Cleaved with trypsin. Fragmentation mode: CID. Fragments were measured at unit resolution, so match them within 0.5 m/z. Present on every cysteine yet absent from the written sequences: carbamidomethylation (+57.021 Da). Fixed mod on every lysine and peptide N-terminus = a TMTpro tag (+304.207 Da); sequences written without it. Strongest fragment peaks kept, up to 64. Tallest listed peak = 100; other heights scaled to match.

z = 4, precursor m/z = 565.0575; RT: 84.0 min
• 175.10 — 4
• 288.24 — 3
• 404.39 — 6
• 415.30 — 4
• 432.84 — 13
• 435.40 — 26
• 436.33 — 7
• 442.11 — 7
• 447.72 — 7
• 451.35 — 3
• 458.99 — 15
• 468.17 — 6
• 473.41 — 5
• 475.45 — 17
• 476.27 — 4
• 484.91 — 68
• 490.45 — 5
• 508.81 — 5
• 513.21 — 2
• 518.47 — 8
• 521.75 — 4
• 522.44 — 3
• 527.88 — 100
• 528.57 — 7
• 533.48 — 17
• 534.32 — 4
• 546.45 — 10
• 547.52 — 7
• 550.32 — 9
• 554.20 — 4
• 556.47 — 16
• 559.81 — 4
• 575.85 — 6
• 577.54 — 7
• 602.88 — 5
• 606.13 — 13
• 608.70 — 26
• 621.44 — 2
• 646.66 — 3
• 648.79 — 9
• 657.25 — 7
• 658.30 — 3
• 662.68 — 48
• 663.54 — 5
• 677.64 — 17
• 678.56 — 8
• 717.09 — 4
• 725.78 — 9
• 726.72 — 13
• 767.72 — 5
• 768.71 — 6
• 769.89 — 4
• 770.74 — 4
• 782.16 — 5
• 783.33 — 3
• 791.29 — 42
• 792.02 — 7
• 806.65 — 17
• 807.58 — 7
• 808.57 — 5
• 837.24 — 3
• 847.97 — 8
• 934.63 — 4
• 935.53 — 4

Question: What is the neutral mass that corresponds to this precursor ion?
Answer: The calculation (m/z − 1.00728) × 4 returns 2256.201 Da.

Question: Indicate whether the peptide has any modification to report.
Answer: No reportable modification.

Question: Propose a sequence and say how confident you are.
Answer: IDFQHAHGLQELEFIR
Match confidence: confident

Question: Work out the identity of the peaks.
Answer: 288.24: y2, 435.40: y3, 436.33: y3 isotope, 484.91: b10 3+, 527.88: b11 3+, 533.48: b2, 534.32: b2 isotope, 546.45: y4-H2O, 606.13: b8 2+, 621.44: y10 2+, 657.25: y11 2+, 662.68: b9 2+, 677.64: y5, 678.56: y5 isotope, 725.78: y12 2+, 726.72: b10 2+, 791.29: b11 2+, 806.65: y6, 807.58: y6 isotope, 934.63: y7

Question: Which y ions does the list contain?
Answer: y2, y3, y5, y6, y7, y10, y11 and y12.

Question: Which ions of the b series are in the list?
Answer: b2, b8, b9, b10 and b11.

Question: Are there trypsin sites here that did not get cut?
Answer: Zero.